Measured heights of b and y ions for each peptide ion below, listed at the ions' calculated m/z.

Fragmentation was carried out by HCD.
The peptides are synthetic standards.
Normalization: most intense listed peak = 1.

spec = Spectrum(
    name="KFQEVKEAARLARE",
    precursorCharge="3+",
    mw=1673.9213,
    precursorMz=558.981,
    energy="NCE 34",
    ions=[(1043.596, 0.01, "y9"), (915.501, 0.01, "y8"), (889.478, 0.01, "b7"), (786.458, 0.02, "y7"), (773.920, 1.00, "y13^2+"), (760.435, 0.01, "b6"), (700.386, 0.94, "y12^2+"), (686.391, 0.01, "b12^2+"), (636.357, 0.49, "y11^2+"), (571.836, 0.37, "y10^2+"), (533.272, 0.02, "b4"), (522.301, 0.15, "y9^2+"), (488.283, 0.04, "y4"), (458.254, 0.05, "y8^2+"), (445.243, 0.01, "b7^2+"), (404.229, 0.03, "b3"), (393.733, 0.19, "y7^2+"), (375.199, 0.01, "y3"), (322.696, 0.01, "y5^2+"), (304.162, 0.02, "y2"), (276.171, 0.09, "b2"), (148.060, 0.17, "y1")]
)

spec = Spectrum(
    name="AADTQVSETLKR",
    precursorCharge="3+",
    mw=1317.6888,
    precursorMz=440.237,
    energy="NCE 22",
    ions=[(960.547, 0.01, "y8"), (832.489, 0.03, "y7"), (733.420, 0.05, "y6"), (673.315, 0.01, "b7"), (646.388, 0.01, "y5"), (624.333, 0.25, "y11^2+"), (588.815, 1.00, "y10^2+"), (586.283, 0.01, "b6"), (531.301, 0.21, "y9^2+"), (517.346, 0.01, "y4"), (487.215, 0.01, "b5"), (480.777, 0.08, "y8^2+"), (416.748, 0.07, "y7^2+"), (416.298, 0.01, "y3"), (367.214, 0.04, "y6^2+"), (359.156, 0.02, "b4"), (323.698, 0.01, "y5^2+"), (303.214, 0.01, "y2"), (259.176, 0.01, "y4^2+"), (258.108, 0.04, "b3"), (175.119, 0.01, "y1"), (143.081, 0.18, "b2")]
)

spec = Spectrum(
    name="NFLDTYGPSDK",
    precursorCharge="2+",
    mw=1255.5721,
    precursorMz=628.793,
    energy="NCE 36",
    ions=[(1142.536, 0.02, "y10"), (995.468, 0.51, "y9"), (882.384, 0.60, "y8"), (767.357, 0.38, "y7"), (666.309, 0.34, "y6"), (503.246, 1.00, "y5"), (446.225, 0.64, "y4"), (375.203, 0.22, "b3"), (349.172, 0.10, "y3"), (262.140, 0.09, "y2"), (262.119, 0.31, "b2"), (147.113, 0.08, "y1")]
)

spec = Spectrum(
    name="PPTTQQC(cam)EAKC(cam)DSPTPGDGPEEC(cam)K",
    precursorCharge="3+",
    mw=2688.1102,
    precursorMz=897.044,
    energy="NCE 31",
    ions=[(1548.594, 0.06, "y14"), (1503.620, 0.05, "b13"), (1416.588, 0.07, "b12"), (1388.563, 0.08, "y13"), (1296.536, 0.04, "y23^2+"), (1273.536, 0.13, "y12"), (1191.994, 0.04, "b22^2+"), (1186.505, 0.30, "y11"), (1141.531, 0.09, "b10"), (1089.452, 0.08, "y10"), (1014.425, 0.20, "b19^2+"), (1013.436, 0.34, "b9"), (988.404, 1.00, "y9"), (985.915, 0.18, "b18^2+"), (942.399, 0.17, "b8"), (851.364, 0.12, "b15^2+"), (838.848, 0.03, "y15^2+"), (834.330, 0.09, "y7"), (813.356, 0.04, "b7"), (752.314, 0.11, "b13^2+"), (719.303, 0.67, "y6"), (708.798, 0.24, "b12^2+"), (662.281, 0.12, "y5"), (653.325, 0.12, "b6"), (651.284, 0.07, "b11^2+"), (593.756, 0.05, "y11^2+"), (525.267, 0.12, "b5"), (494.706, 0.18, "y9^2+"), (436.186, 0.07, "y3"), (307.143, 0.28, "y2"), (296.160, 0.06, "b3"), (195.113, 0.03, "b2"), (147.113, 0.07, "y1")]
)

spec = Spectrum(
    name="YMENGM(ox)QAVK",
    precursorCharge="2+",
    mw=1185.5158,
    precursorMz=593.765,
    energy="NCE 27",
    ions=[(1040.418, 0.03, "b9"), (1023.460, 0.17, "y9"), (941.349, 0.02, "b8"), (892.419, 1.00, "y8"), (870.312, 0.01, "b7"), (763.377, 0.39, "y7"), (742.253, 0.01, "b6"), (649.334, 0.18, "y6"), (595.218, 0.01, "b5"), (592.312, 0.04, "y5"), (538.197, 0.02, "b4"), (512.234, 0.17, "y9^2+"), (446.713, 0.05, "y8^2+"), (445.277, 0.03, "y4"), (424.154, 0.10, "b3"), (382.192, 0.01, "y7^2+"), (325.171, 0.01, "y6^2+"), (317.218, 0.05, "y3"), (295.111, 0.38, "b2"), (246.181, 0.07, "y2"), (147.113, 0.17, "y1")]
)

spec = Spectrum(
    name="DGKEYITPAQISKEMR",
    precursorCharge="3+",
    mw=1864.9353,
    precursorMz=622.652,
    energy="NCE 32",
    ions=[(1059.562, 0.47, "y9"), (975.478, 0.16, "b9"), (962.509, 0.14, "y8"), (891.472, 0.16, "y7"), (783.403, 0.29, "y13^2+"), (763.413, 0.36, "y6"), (718.882, 0.20, "y12^2+"), (706.341, 0.19, "b6"), (650.329, 0.69, "y5"), (637.350, 0.17, "y11^2+"), (593.257, 0.12, "b5"), (580.808, 0.50, "y10^2+"), (563.297, 0.17, "y4"), (530.284, 0.76, "y9^2+"), (481.758, 0.10, "y8^2+"), (435.202, 0.10, "y3"), (430.193, 0.33, "b4"), (382.210, 0.14, "y6^2+"), (306.159, 0.28, "y2"), (175.119, 1.00, "y1")]
)

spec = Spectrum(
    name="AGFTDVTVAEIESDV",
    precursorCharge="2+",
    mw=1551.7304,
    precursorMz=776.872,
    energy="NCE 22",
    ions=[(1104.557, 0.24, "b11"), (991.473, 0.58, "b10"), (962.468, 0.29, "y9"), (862.430, 0.44, "b9"), (791.393, 0.77, "b8"), (762.352, 1.00, "y7"), (692.325, 0.28, "b7"), (691.314, 0.47, "y6"), (591.277, 0.27, "b6"), (562.272, 0.52, "y5"), (449.188, 0.51, "y4"), (320.145, 0.34, "y3"), (233.113, 0.33, "y2")]
)

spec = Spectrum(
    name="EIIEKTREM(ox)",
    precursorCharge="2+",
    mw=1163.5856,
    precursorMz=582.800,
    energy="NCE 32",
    ions=[(922.466, 0.63, "y7"), (809.382, 1.00, "y6"), (680.340, 0.70, "y5"), (552.245, 0.55, "y4"), (461.737, 0.76, "y7^2+"), (451.197, 0.20, "y3"), (405.195, 0.12, "y6^2+"), (356.218, 0.11, "b3"), (340.673, 0.15, "y5^2+"), (295.096, 0.21, "y2"), (243.134, 0.76, "b2"), (166.053, 0.81, "y1")]
)

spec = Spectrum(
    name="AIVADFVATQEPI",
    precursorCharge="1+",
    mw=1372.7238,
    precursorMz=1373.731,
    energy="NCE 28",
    ions=[(1145.584, 0.48, "b11"), (1016.541, 0.12, "b10"), (888.483, 0.24, "b9"), (787.435, 0.47, "b8"), (757.409, 0.07, "y7"), (716.398, 0.87, "b7"), (658.341, 0.14, "y6"), (617.329, 1.00, "b6"), (470.261, 0.22, "b5"), (358.197, 0.04, "y3"), (355.234, 0.10, "b4"), (284.197, 0.10, "b3"), (229.155, 0.20, "y2"), (185.128, 0.04, "b2")]
)

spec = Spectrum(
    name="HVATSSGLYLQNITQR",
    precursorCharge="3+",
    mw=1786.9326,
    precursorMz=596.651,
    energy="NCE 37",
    ions=[(1035.558, 0.23, "y8"), (1029.536, 0.05, "b10"), (916.452, 0.46, "b9"), (872.495, 0.58, "y7"), (759.411, 1.00, "y6"), (753.389, 0.99, "b8"), (743.388, 0.13, "b14^2+"), (640.305, 0.76, "b7"), (631.352, 0.95, "y5"), (583.283, 0.05, "b6"), (517.309, 0.28, "y4"), (496.251, 0.05, "b5"), (458.730, 0.03, "b9^2+"), (409.219, 0.11, "b4"), (404.225, 0.64, "y3"), (377.198, 0.03, "b8^2+"), (320.656, 0.03, "b7^2+"), (308.172, 0.11, "b3"), (303.178, 0.20, "y2"), (237.135, 0.41, "b2"), (175.119, 0.36, "y1")]
)

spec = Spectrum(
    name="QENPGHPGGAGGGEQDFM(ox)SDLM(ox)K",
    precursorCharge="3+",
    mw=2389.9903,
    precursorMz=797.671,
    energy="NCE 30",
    ions=[(1446.588, 0.09, "y13"), (1245.524, 0.12, "b14"), (1146.481, 0.26, "y9"), (1116.482, 0.11, "b13"), (1067.452, 0.23, "y21^2+"), (1059.460, 0.10, "b12"), (1018.422, 0.85, "y8"), (1010.430, 0.38, "y20^2+"), (1002.439, 0.31, "b11"), (961.904, 0.14, "y19^2+"), (945.417, 0.09, "b10"), (903.395, 0.58, "y7"), (874.380, 0.32, "b9"), (864.864, 0.63, "y17^2+"), (759.316, 0.08, "y14^2+"), (756.327, 0.68, "y6"), (744.809, 0.09, "b16^2+"), (663.284, 0.36, "b6"), (623.266, 0.14, "b14^2+"), (609.291, 1.00, "y5"), (573.744, 0.13, "y9^2+"), (522.259, 0.26, "y4"), (501.723, 0.14, "b11^2+"), (452.201, 0.22, "y7^2+"), (437.694, 0.13, "b9^2+"), (407.232, 0.62, "y3"), (378.667, 0.09, "y6^2+"), (372.151, 0.45, "b3"), (294.148, 0.79, "y2"), (258.108, 0.85, "b2"), (147.113, 0.38, "y1")]
)

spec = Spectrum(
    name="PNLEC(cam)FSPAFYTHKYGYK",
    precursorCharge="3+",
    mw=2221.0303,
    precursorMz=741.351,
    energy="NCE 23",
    ions=[(1163.519, 0.08, "b10"), (1062.996, 0.44, "y17^2+"), (1059.526, 0.06, "y8"), (1016.451, 0.16, "b9"), (1005.975, 0.94, "y16^2+"), (949.433, 0.86, "y15^2+"), (896.462, 0.18, "y7"), (884.911, 0.86, "y14^2+"), (848.361, 0.08, "b7"), (846.896, 0.07, "b14^2+"), (804.896, 0.36, "y13^2+"), (795.415, 0.20, "y6"), (761.329, 0.14, "b6"), (731.362, 0.33, "y12^2+"), (687.846, 0.31, "y11^2+"), (658.356, 0.15, "y5"), (614.260, 0.16, "b5"), (603.801, 0.09, "y9^2+"), (530.267, 0.19, "y8^2+"), (530.261, 0.19, "y4"), (454.230, 0.44, "b4"), (448.735, 0.07, "y7^2+"), (325.187, 0.50, "b3"), (212.103, 1.00, "b2"), (147.113, 0.16, "y1")]
)

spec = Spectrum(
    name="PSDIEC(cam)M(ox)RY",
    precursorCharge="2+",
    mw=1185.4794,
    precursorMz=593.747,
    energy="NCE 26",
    ions=[(1089.434, 1.00, "y8"), (1005.413, 0.02, "b8"), (1002.402, 0.71, "y7"), (887.375, 0.34, "y6"), (774.291, 0.82, "y5"), (702.276, 0.04, "b6"), (645.248, 0.40, "y4"), (545.221, 0.03, "y8^2+"), (542.246, 0.17, "b5"), (503.210, 0.19, "b8^2+"), (501.705, 0.02, "y7^2+"), (485.218, 0.08, "y3"), (444.191, 0.03, "y6^2+"), (413.203, 0.25, "b4"), (338.182, 0.04, "y2"), (300.119, 0.59, "b3"), (185.092, 0.36, "b2"), (182.081, 0.08, "y1")]
)